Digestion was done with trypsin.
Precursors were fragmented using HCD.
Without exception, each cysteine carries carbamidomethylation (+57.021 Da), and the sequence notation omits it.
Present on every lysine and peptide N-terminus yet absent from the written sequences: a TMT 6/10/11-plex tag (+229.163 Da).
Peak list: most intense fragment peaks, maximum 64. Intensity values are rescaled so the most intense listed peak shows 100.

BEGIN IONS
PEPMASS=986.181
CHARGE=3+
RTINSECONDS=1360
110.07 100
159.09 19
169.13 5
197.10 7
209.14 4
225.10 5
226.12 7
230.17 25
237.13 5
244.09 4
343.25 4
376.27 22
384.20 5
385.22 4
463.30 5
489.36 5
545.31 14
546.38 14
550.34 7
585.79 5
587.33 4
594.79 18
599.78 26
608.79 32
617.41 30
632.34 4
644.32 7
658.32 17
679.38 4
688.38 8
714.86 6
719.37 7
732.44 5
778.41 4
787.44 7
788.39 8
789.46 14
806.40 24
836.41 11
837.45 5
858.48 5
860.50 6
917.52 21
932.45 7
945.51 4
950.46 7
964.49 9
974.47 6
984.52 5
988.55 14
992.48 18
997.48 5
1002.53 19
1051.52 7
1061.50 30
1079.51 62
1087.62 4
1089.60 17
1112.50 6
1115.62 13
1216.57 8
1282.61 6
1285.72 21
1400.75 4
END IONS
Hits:
  LSDSSSWSHVLQDPVTAGAGDAGLK (prob. 99%)
Chemical formula: C123[13C]8H208N32[15N]2O43; Monoisotopic mass: 2955.5344 Da; Cleavages seen: 22 of 24; Order not shown by the fragments: S2-D3, P14-V15
Peak assignments:
y1 376.27
y2 489.36
y3 546.38
y4 617.41
y5 732.44
y6 789.46
y7 860.50
y8 917.52
y9 988.55
y10 1089.60
y12 1285.72
y13 1400.75
b1 343.25
b3 545.31
b4 632.34
b5 719.37
b6 806.40
b7 992.48
b8 1079.51
b9 1216.57
b9^2 608.79
b10^2 658.32
b11^2 714.86
b13^2 836.41
b6-H2O 788.39
b7-H2O 974.47
b8-H2O 1061.50
b9-H2O^2 599.78
b24-NH3^2 1282.61
a6 778.41
a7 964.49
a8 1051.52
int(SH-CO) 197.10
int(HV-CO) 209.14
int(SH) 225.10
int(HV) 237.13
int(QD) 244.09
imm H 110.07
imm W 159.09
intact tag 230.17